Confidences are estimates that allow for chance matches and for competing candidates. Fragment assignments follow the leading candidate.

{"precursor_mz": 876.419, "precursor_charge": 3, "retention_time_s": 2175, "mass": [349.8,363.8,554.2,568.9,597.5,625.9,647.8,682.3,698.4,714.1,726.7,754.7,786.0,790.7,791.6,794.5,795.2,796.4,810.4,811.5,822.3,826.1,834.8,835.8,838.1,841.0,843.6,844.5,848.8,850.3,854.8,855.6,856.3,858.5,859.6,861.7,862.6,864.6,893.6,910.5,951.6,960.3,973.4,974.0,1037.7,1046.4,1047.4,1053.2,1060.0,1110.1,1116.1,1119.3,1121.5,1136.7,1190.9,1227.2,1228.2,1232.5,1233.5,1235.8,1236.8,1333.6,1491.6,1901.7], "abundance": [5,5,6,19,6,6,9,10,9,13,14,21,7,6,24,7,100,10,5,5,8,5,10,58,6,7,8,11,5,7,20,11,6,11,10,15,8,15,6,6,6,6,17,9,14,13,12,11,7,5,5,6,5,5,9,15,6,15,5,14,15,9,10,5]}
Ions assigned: b(14)(2+) 791.6, b(9)(2+) 568.9, b(17)(2+) 973.4, y(10) 1232.5, b(21)(2+) 1227.2, b(18)(2+) 1037.7, b(13)(2+) 726.7, y(8) 1046.4, y(5) 682.3, y(13) 1491.6, b(15)(2+) 834.8, y(6) 796.4, y(11) 1333.6, b(12)(2+) or a(5) 698.4, b(11)(2+) 647.8, y(15)-H2O(2+) 850.3, y(17)(2+) 951.6, b(19)(2+) 1119.3, y(4) 554.2, b(7) 910.5, b(5)(2+) 363.8, y(21)(2+) 1121.5, y(10) M+1 1233.5, y(17) 1901.7, b(19)-H2O(2+) 1110.1, b(9) 1136.7, b(15)-H2O(2+) 826.1
Top hit: (tmt)-RPGGEPSPEGTTGQ(deam)SYNQYSQ(deam)R
ID confidence: 50%
Not ruled out: (tmt)-RPGGEPSPEGTTGQSYN(deam)QYSQ(deam)R [30%]; (tmt)-RPGGEPSPEGTTGQ(deam)SYNQ(deam)YSQR [5%]
The site of the modification is ambiguous.

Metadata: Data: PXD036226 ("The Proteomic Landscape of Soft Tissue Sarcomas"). The sample was obtained from Homo sapiens. Conditions of this sample: material: formalin-fixed paraffin-embedded tumour tissue; clinical group: soft tissue sarcoma; mixed: 10 sarcoma patient samples plus pooled reference; fraction: high-pH fraction 04. Proteins were proteolysed with trypsin. Instrument: Orbitrap Fusion Lumos, CID. Fragment masses are of low resolution, good to about 0.5 m/z.